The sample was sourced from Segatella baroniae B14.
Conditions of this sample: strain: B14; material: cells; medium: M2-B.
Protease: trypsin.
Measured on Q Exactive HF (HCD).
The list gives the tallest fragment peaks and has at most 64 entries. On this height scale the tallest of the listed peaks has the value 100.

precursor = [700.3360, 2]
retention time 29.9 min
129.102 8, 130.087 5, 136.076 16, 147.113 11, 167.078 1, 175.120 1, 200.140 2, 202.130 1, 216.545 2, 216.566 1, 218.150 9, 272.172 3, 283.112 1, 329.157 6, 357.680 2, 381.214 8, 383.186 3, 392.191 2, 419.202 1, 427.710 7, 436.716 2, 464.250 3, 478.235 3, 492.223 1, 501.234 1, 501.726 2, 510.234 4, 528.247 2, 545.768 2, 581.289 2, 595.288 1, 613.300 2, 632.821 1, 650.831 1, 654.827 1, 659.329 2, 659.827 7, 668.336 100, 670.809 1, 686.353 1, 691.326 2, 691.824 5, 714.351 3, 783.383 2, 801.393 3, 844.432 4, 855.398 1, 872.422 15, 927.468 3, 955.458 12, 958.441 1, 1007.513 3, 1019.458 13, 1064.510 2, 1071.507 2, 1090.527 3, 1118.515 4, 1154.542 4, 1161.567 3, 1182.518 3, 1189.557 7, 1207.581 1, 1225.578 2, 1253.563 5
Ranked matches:
1) RGDIGNTSAM(ox)YAK 99%
Molecular formula: C57H94N18O21S
Share of listed intensity explained: 82%
Bond coverage: 9 of 12
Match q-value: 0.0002
Protein: Orotidine 5'-phosphate decarboxylase (pyrF, D8DWV0)
Position in protein: 97-109
Observed mass: 1398.657 Da
Residues the ladder does not order: R1-D3, G5-N6
Peak annotations:
129.102 8 "y1-H2O", 130.087 5 "y1-NH3", 136.076 16 "Y immonium", 147.113 11 "y1", 167.078 1 "unassigned", 175.120 1 "unassigned", 200.140 2 "y2-H2O", 202.130 1 "unassigned", 216.545 2 "unassigned", 216.566 1 "unassigned", 218.150 9 "y2", 272.172 3 "unassigned", 283.112 1 "unassigned", 329.157 6 "b3", 357.680 2 "b7^2+", 381.214 8 "y3", 383.186 3 "unassigned", 392.191 2 "b8-H2O^2+", 419.202 1 "unassigned", 427.710 7 "b9-H2O^2+", 436.716 2 "b9^2+", 464.250 3 "y4-CH4SO", 478.235 3 "unassigned", 492.223 1 "unassigned", 501.234 1 "b10-H2O^2+", 501.726 2 "b10-NH3^2+", 510.234 4 "b10^2+", 528.247 2 "y4", 545.768 2 "unassigned", 581.289 2 "unassigned", 595.288 1 "b6-H2O", 613.300 2 "b6", 632.821 1 "unassigned", 650.831 1 "unassigned", 654.827 1 "unassigned", 659.329 2 "unassigned", 659.827 7 "unassigned", 668.336 100 "parent-CH4SO^2+", 670.809 1 "unassigned", 686.353 1 "unassigned", 691.326 2 "parent-H2O^2+", 691.824 5 "parent-NH3^2+", 714.351 3 "b7", 783.383 2 "b8-H2O", 801.393 3 "b8", 844.432 4 "a9", 855.398 1 "b9-NH3", 872.422 15 "b9", 927.468 3 "unassigned", 955.458 12 "b10-CH4SO", 958.441 1 "y9", 1007.513 3 "y10-CH4SO", 1019.458 13 "b10", 1064.510 2 "unassigned", 1071.507 2 "y10", 1090.527 3 "unassigned", 1118.515 4 "unassigned", 1154.542 4 "unassigned", 1161.567 3 "unassigned", 1182.518 3 "b11", 1189.557 7 "b12-CH4SO", 1207.581 1 "unassigned", 1225.578 2 "unassigned", 1253.563 5 "b12"